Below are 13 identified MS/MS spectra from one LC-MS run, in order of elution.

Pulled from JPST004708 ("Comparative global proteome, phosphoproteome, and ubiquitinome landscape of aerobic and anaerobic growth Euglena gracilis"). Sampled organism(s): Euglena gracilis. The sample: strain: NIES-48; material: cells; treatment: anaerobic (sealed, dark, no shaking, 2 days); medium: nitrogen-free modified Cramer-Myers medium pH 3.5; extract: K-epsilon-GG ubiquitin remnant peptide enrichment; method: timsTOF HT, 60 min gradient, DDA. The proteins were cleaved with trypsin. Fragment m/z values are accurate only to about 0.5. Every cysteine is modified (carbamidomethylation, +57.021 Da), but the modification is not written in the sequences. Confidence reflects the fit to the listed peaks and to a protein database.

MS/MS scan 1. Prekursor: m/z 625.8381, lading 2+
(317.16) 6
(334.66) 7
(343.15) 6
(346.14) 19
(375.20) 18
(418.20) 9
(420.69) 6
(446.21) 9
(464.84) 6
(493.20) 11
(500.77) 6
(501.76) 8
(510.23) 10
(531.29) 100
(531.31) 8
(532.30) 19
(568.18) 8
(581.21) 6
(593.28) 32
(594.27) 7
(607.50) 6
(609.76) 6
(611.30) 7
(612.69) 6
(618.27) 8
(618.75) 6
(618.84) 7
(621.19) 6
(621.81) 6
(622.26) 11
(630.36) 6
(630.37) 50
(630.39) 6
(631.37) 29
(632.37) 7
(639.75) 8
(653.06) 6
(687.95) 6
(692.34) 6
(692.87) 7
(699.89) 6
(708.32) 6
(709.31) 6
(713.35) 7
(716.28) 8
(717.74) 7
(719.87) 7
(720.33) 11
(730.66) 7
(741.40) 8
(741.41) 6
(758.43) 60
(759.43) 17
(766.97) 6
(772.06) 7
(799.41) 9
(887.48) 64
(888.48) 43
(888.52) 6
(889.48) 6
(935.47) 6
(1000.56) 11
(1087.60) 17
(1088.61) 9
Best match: YSIEQVGVTVR, secure
Ion assignments:
375.20	y3
531.29	y5
630.37	y6
758.43	y7
887.48	y8
1000.56	y9
500.77	y9 2+
1087.60	y10
493.20	b4
621.19	b5
720.33	b6
741.40	y7-NH3
346.14	b3-H2O
593.28	a5
692.34	a6
759.43	y7 iso1
888.48	y8 iso1
1088.61	y10 iso1

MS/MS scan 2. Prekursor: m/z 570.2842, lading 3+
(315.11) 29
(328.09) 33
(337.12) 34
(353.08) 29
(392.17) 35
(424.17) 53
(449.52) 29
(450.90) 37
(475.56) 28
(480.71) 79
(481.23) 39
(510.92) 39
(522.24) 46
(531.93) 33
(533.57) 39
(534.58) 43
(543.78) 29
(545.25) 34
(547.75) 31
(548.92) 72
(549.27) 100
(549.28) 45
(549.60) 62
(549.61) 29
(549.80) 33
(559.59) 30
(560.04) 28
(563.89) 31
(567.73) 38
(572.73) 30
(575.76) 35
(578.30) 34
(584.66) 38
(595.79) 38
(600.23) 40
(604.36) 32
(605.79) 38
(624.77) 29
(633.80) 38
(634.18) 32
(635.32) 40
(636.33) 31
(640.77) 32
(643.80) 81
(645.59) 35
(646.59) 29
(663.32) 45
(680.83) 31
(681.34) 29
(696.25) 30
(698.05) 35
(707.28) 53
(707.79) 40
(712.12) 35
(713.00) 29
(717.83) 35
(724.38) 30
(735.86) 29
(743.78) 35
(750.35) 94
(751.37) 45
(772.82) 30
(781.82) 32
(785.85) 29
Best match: DGIHVLDLHM(+15.99)TWQK, secure
Ion assignments:
643.80	y10 2+
475.56	y11 3+
522.24	b5
635.32	b6
750.35	b7
624.77	b11 2+
717.83	b12 2+
781.82	b13 2+
772.82	b13-H2O 2+
751.37	b7 iso1

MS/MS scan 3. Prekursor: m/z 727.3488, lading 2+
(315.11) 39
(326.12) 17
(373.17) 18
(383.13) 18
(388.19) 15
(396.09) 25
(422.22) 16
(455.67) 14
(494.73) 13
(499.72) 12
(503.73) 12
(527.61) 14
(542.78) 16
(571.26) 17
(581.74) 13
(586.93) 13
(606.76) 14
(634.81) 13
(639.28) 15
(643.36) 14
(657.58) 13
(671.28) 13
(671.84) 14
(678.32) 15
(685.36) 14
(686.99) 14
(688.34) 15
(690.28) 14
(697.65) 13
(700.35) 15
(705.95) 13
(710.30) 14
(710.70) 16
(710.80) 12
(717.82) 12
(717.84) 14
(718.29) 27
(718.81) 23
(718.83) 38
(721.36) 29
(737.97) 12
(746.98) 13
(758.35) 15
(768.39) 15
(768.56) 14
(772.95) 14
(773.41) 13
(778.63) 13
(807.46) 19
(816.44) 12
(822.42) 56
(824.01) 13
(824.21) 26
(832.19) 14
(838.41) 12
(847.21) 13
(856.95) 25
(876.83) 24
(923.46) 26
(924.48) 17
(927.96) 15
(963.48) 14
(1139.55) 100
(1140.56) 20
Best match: WQDTTTADLFAGK, secure
Ion assignments:
422.22	y4
721.36	y7
822.42	y8
923.46	y9
1139.55	y11
315.11	b2
718.29	precursor-H2O 2+
924.48	y9 iso1
1140.56	y11 iso1

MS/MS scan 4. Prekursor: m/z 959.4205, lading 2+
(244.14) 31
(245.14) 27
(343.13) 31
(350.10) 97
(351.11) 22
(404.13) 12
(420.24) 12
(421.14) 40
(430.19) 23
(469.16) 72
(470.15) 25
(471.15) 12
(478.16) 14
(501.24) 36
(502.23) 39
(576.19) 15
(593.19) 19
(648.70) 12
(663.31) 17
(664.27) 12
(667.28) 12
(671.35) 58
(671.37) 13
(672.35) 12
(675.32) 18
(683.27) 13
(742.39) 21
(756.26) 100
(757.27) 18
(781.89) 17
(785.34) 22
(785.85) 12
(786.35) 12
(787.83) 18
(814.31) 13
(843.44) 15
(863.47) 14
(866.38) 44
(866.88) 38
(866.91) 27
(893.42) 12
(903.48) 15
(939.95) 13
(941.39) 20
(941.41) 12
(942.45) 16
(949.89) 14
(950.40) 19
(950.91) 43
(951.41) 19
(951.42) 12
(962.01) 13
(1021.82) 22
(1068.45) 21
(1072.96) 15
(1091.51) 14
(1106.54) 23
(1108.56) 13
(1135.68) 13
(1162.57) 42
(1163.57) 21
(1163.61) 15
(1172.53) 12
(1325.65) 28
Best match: GEYAGDYGFDTAGLAADPK, secure
Ion assignments:
244.14	y2
430.19	y4
501.24	y5
671.35	y7
742.39	y8
843.44	y9
1162.57	y12
1325.65	y13
663.31	y13 2+
866.38	y17 2+
350.10	b3
421.14	b4
478.16	b5
593.19	b6
756.26	b7
941.39	y10-NH3
785.34	a8 or y16 2+
950.40	precursor-H2O 2+
351.11	b3 iso1
757.27	b7 iso1
1163.57	y12 iso1

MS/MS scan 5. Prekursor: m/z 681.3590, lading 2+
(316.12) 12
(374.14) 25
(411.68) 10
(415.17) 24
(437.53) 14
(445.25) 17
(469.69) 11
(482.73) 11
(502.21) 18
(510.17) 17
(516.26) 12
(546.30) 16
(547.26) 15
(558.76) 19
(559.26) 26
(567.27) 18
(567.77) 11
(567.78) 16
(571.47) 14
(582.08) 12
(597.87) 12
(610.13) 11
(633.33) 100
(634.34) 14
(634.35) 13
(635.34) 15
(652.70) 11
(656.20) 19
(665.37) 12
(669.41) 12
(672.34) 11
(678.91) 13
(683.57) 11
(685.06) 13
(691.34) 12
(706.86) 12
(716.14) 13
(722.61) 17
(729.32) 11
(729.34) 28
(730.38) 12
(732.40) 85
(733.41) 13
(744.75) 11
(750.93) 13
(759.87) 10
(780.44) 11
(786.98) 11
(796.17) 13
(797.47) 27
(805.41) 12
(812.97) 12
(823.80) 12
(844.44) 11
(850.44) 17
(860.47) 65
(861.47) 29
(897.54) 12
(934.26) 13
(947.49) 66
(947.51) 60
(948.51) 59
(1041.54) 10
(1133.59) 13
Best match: DLWSQVSTANLK, secure
Ion assignments:
374.14	y3
445.25	y4
546.30	y5
633.33	y6
732.40	y7
860.47	y8
947.49	y9
1133.59	y10
567.27	y10 2+
415.17	b3
502.21	b4
729.34	b6
672.34	precursor-H2O 2+
634.34	y6 iso1
730.38	b6 iso1
733.41	y7 iso1
861.47	y8 iso1

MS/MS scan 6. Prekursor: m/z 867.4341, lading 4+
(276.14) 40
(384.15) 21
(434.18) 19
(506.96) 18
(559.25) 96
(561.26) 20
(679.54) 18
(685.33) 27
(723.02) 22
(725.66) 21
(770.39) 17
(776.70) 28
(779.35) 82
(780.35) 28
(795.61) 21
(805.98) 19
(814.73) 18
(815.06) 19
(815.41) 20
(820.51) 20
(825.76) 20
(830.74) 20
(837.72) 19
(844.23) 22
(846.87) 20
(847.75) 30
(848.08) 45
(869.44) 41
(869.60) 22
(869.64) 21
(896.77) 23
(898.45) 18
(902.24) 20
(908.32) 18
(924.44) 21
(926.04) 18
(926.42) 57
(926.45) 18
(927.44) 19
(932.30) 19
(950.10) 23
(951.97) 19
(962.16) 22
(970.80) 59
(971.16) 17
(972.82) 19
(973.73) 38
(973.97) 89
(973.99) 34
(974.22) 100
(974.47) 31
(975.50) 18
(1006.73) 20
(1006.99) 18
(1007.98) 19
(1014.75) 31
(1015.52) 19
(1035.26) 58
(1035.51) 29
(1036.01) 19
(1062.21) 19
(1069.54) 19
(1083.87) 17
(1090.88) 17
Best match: VYTSRYIGSM(+15.99)VGDVHRTLLYGGVFGYPADTR, probable
Ion assignments:
276.14	y2
559.25	y5
779.35	y7
926.42	y8
815.41	y15 2+
962.16	y17 2+
1035.26	y28 3+
770.39	b6
848.08	b23 3+
780.35	y7 iso1

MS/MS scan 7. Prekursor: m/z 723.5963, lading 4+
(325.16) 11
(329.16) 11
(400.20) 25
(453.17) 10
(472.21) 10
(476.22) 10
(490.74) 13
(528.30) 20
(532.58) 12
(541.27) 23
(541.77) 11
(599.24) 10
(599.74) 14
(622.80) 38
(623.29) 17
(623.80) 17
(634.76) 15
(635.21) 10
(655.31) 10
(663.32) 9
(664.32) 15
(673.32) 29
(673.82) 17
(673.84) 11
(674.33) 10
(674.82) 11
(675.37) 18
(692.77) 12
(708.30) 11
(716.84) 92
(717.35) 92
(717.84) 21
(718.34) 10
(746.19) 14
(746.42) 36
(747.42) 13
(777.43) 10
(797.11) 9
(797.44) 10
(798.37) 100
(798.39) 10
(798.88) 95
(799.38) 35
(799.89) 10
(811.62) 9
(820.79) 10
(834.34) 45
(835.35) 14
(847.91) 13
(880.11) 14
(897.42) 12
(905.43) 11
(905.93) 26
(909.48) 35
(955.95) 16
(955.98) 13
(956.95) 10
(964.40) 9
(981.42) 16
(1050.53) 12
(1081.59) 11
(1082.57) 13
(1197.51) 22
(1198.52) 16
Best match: AKEFDDQFTDVYSTYTAYAFKAPGR, secure
Ion assignments:
400.20	y4
528.30	y5
675.37	y6
746.42	y7
909.48	y8
1081.59	y10
622.80	y11 2+
673.32	y12 2+
717.35	y13 2+
798.37	y14 2+
847.91	y15 2+
905.43	y16 2+
955.95	y17 2+
476.22	b4
834.34	b7
981.42	b8
1082.57	b9
1197.51	b10
599.24	b10 2+
964.40	b8-NH3
329.16	y3 or b3
541.77	b9 2+ or y10 2+
747.42	y7 iso1
835.35	b7 iso1
1198.52	b10 iso1

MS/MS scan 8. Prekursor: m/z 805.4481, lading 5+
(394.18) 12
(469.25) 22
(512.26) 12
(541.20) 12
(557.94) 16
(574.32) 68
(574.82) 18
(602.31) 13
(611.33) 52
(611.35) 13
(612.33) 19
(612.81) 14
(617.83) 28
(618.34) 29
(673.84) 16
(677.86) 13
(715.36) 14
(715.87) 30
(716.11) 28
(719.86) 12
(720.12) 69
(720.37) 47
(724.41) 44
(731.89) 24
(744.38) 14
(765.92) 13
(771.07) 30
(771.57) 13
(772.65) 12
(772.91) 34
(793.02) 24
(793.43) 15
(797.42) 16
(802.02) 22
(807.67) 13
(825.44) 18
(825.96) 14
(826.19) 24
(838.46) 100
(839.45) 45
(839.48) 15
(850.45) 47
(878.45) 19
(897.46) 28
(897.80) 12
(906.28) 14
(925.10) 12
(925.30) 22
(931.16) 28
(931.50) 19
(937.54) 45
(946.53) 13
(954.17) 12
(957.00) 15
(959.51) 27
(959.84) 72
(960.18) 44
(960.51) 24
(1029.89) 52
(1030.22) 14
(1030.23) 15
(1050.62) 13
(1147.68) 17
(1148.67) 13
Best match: EAEIKNGRLALTGM(+15.99)LGLEVQRHVTGVSPLVNLVEHVK, probable
Ion assignments:
512.26	y4
611.33	y5
724.41	y6
838.46	y7
937.54	y8
1050.62	y9
1147.68	y10
574.32	y10 2+
807.67	b15 2+
957.00	b18 2+
959.84	b27 3+
1029.89	b29 3+
802.02	precursor-H2O 5+
839.45	y7 iso1

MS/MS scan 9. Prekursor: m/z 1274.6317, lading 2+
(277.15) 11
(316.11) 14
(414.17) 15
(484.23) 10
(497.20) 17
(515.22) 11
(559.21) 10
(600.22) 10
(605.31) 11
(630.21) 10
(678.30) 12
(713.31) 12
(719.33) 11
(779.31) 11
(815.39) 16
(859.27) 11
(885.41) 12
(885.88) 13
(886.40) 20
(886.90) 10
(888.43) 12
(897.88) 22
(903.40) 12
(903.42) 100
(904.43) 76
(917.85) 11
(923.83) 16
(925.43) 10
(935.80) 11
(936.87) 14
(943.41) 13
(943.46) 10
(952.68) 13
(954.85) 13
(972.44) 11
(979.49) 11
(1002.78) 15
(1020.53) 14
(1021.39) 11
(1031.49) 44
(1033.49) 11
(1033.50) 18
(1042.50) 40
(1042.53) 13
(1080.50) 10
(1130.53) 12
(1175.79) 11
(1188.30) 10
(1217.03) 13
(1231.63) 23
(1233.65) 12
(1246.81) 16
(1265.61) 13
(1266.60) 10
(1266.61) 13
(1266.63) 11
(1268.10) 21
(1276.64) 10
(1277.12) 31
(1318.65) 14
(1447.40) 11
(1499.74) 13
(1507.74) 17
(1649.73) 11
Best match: VNAETGEIAGVFESIQPSDTDLGAK, probable
Ion assignments:
719.33	y7
903.42	y9
1031.49	y10
1231.63	y12
1507.74	y14
414.17	b4
515.22	b5
885.41	b9
886.40	y9-NH3
497.20	b5-H2O
925.43	b10-NH3
1499.74	b15-H2O
1265.61	precursor-H2O 2+

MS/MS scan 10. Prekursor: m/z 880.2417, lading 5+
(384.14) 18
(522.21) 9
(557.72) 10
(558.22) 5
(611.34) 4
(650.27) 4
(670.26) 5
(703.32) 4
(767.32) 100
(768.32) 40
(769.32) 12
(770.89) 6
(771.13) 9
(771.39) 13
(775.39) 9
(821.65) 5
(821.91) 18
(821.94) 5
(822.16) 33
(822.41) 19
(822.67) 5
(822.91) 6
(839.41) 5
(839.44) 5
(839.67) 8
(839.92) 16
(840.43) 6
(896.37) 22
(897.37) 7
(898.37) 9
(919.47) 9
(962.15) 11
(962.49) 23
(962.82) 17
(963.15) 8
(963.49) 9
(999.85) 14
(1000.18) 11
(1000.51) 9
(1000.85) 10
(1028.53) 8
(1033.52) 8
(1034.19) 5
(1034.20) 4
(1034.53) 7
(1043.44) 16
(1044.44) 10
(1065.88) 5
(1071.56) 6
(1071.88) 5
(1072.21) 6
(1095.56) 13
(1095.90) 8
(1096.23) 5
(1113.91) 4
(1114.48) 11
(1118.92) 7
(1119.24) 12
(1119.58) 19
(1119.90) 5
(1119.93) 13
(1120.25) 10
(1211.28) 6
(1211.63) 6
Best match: IHFVLSSYAPIISAEKAYHEQLSVAEITNAAFEPASM(+15.99)M(+15.99)AK, probable
Ion assignments:
670.26	y6
767.32	y7
896.37	y8
1043.44	y9
522.21	y9 2+
1114.48	y10
557.72	y10 2+
650.27	y12 2+
822.16	y15 2+
962.49	b26 3+
1000.18	b27 3+
1119.24	b31 3+
1000.51	b9-H2O
919.47	b25 3+ or a8
768.32	y7 iso1
897.37	y8 iso1
1044.44	y9 iso1

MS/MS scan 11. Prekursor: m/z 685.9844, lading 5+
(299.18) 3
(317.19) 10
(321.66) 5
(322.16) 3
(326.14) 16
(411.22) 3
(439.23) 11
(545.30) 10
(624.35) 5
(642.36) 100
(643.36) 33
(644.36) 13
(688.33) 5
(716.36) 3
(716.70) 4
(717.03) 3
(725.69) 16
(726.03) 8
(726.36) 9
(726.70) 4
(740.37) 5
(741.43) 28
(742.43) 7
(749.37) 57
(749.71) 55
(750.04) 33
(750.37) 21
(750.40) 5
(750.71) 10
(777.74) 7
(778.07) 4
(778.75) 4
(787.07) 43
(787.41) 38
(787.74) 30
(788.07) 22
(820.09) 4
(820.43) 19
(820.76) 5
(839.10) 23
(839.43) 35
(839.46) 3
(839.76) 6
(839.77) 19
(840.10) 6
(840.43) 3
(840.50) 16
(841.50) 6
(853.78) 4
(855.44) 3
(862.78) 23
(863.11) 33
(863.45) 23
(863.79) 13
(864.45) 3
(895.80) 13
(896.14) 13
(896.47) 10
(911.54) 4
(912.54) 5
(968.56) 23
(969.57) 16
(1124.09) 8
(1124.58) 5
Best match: VFERMRVSEVYHGRLAMLAIVGAVVPDILGK, probable
Ion assignments:
317.19	y3
545.30	y5
642.36	y6
321.66	y6 2+
741.43	y7
911.54	y9
968.56	y10
749.37	b19 3+
787.41	b20 3+
820.43	b21 3+
839.43	b22 3+
863.11	b23 3+
896.14	b24 3+
299.18	y3-H2O
624.35	y6-H2O
840.50	y8 or y17 2+
643.36	y6 iso1
742.43	y7 iso1
969.57	y10 iso1

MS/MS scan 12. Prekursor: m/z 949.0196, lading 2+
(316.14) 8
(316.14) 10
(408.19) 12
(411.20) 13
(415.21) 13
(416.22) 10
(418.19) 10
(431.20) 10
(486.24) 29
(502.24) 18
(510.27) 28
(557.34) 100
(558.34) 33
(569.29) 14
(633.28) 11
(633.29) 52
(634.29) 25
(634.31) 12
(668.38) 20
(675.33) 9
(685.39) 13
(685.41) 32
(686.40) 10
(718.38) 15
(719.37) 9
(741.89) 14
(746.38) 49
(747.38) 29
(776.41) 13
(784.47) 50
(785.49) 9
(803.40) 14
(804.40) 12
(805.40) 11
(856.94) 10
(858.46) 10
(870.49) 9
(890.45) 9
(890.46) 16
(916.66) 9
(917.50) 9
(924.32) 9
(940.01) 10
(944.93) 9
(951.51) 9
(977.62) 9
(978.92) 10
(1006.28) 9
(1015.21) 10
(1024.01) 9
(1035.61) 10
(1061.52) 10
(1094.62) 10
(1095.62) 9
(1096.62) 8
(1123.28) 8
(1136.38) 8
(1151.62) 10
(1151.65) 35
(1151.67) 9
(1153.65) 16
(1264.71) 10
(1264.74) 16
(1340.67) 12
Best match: LAMVAM(+15.99)LGFYVQPLVTK, probable
Ion assignments:
557.34	y5
685.41	y6
784.47	y7
1094.62	y9
1151.65	y10
1264.74	y11
741.89	y13 2+
856.94	y15 2+
316.14	b3
415.21	b4
486.24	b5
633.29	b6
746.38	b7
803.40	b8
1340.67	b12
668.38	y6-NH3
718.38	a7
940.01	precursor-H2O 2+
558.34	y5 iso1
634.29	b6 iso1
686.40	y6 iso1
747.38	b7 iso1
785.49	y7 iso1

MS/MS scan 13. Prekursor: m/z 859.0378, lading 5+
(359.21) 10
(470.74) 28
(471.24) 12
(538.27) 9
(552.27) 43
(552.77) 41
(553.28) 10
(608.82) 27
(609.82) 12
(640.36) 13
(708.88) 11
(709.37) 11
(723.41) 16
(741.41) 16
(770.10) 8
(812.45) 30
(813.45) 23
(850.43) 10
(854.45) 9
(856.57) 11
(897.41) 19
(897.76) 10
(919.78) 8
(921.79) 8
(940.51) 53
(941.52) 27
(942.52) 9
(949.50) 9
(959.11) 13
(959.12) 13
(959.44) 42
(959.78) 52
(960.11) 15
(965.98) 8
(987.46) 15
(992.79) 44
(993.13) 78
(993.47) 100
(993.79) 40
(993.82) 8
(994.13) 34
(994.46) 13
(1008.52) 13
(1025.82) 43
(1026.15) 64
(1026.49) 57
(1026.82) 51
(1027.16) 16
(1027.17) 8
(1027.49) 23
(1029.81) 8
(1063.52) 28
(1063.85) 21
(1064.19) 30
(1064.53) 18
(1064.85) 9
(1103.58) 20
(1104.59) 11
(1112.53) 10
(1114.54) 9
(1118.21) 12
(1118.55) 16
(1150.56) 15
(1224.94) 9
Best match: FGPKPITAQYLVTNADYIACHFQEYVKRFDMLDAIR, probable
Ion assignments:
359.21	y3
965.98	y15 2+
1114.54	y17 2+
897.76	y21 3+
959.44	y23 3+
993.13	y24 3+
1026.15	y25 3+
1063.85	y26 3+
1118.21	y27 3+
640.36	b6
741.41	b7
812.45	b8
940.51	b9
470.74	b9 2+
1103.58	b10
552.27	b10 2+
608.82	b11 2+
708.88	b13 2+
1112.53	b20 2+
723.41	b7-H2O
941.52	b9 iso1
1104.59	b10 iso1